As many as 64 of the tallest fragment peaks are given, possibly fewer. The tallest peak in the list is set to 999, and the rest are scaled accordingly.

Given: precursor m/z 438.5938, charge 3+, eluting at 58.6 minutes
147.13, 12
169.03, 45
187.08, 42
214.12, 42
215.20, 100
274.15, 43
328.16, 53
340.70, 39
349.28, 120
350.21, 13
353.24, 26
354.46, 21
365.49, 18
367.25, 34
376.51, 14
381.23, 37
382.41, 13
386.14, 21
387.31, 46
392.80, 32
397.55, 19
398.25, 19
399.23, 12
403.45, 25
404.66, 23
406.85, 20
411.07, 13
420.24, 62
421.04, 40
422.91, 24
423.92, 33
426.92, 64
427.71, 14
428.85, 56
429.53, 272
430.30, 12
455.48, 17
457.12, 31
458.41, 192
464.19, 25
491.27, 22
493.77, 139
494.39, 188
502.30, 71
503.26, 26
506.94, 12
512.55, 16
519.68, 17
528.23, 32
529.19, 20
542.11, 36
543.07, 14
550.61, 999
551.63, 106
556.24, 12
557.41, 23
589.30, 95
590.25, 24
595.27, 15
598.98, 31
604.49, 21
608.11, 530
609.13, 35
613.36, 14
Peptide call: VNLRELSDLVR (prob. 98%)
Molecular formula: C56H100N18O18; Calculated mass: 1312.7463 Da; Bond coverage: 7 of 10; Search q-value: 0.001; Order not fixed by the main ion series: R4-L6, V10-R11
Ions assigned: y2 at 274.15, y3 at 387.31, y4 at 502.30, y5 at 589.30, y8^2+ at 494.39, y9^2+ at 550.61, y10^2+ at 608.11, b2 at 214.12, y4 isotope at 503.26, y5 isotope at 590.25

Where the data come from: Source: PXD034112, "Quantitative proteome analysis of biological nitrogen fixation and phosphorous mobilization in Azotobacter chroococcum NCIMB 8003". The sample: organism: Azotobacter chroococcum; strain: NCIMB 8003; material: cells. The digesting enzyme was trypsin. The measurements used Orbitrap Fusion as the mass spectrometer and CID for fragmentation. Fragment m/z values are accurate only to about 0.5.